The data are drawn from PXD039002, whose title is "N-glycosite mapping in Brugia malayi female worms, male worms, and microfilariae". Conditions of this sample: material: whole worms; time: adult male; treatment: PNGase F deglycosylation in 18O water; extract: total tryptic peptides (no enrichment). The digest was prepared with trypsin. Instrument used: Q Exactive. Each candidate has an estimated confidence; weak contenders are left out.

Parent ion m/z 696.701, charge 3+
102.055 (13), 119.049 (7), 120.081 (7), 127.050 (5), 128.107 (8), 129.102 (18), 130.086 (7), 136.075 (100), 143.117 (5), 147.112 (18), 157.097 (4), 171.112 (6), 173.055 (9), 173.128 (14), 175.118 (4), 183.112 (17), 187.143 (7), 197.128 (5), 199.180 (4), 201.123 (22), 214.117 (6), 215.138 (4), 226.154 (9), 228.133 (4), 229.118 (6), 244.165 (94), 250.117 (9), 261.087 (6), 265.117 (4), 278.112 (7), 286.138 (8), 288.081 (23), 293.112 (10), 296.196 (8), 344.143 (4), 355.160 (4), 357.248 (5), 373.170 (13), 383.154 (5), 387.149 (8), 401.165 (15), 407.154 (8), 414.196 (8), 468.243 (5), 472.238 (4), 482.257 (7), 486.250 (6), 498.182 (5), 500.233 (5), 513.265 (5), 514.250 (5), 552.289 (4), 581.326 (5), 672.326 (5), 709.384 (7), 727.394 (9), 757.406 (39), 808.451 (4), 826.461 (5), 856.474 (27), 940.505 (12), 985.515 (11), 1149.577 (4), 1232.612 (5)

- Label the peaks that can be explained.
  102.055: imm(E), 129.102: y1-H2O, 130.086: y1-NH3, 136.075: imm(Y), 143.117: int. GI-CO, 147.112: y1, 157.097: int. VG, 171.112: int. GI, 173.055: int. N(deam)G, 173.128: a2, 183.112: b2-H2O, 187.143: int. TL-CO, 197.128: int. TL-H2O, 201.123: b2, 214.117: int. VN, 215.138: int. TL, 226.154: y2-H2O, 228.133: int. GIG, 229.118: int. LN(deam), 244.165: y2, 250.117: int. NY-CO, 265.117: int. YE-CO, 278.112: int. NY, 286.138: int. LN(deam)G, 288.081: int. GDD, 293.112: int. YE, 296.196: b3-H2O, 344.143: int. DDL, 357.248: y3, 387.149: int. VGDD, 401.165: int. EVGD, 407.154: int. NYE, 468.243: b5-H2O, 486.250: b5, 581.326: b6-H2O, 709.384: b8-H2O, 727.394: b8, 757.406: y7, 808.451: b9-H2O, 826.461: b9, 856.474: y8, 940.505: b10, 985.515: y9, 1232.612: b12

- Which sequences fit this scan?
  1. VTLN(deam)GIGAVNYEVGDDLIPK	95%

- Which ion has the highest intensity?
  m/z 136.075 is due to imm(Y), that is, the immonium ion of tyrosine.

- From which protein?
  Bm7564 (Bm7564, A0A0H5SEY1), residues 89 to 108; the same sequence is also encoded elsewhere (other genes: 1).

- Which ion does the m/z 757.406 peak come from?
  Assignment for m/z 757.406: y7, i.e. the last 7 residues (GDDLIPK), charge 1+.

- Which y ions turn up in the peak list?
  y1, y2, y3, y7, y8 and y9.